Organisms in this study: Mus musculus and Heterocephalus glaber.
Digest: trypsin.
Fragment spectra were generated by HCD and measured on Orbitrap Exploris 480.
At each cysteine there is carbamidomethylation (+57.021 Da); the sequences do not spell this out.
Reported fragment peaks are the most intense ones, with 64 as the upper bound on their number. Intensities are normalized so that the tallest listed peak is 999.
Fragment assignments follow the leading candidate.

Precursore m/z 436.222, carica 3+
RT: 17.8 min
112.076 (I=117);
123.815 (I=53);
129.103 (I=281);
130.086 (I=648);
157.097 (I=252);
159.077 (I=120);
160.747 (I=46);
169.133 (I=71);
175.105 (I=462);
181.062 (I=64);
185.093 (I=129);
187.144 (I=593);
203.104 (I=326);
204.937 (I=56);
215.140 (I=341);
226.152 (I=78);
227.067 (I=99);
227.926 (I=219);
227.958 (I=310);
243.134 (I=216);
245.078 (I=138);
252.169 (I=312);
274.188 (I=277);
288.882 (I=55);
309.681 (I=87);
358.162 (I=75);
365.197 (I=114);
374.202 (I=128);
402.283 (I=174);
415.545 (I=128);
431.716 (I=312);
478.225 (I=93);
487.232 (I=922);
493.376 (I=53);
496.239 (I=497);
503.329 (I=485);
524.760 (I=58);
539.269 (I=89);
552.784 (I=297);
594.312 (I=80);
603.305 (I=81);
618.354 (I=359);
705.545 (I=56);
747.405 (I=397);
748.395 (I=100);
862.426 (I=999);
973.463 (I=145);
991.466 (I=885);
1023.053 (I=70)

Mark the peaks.
y2+ +VR	274.188
y3+ +K	402.283
y4+ +T	503.329
y4++	252.169
y5+ +D	618.354
y5++	309.681
y6+ +E	747.405
y6++	374.202
y7+ +D	862.426
y7++	431.716
y8+ +E	991.466
y8++	496.239
y9++ +I	552.784
y10++ +T	603.305
b2+ +TT	203.104
y6-H2O++	365.197
y8-H2O+	973.463
y8-H2O++	487.232
b2-H2O+	185.093
a2+	175.105
internal TI-CO	187.144
internal TI	215.140
internal ED-H2O	227.067
internal IE	243.134
internal ED	245.078
internal IED	358.162

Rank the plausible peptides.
{"TTIEDEDTKVR": "confident, 99%"}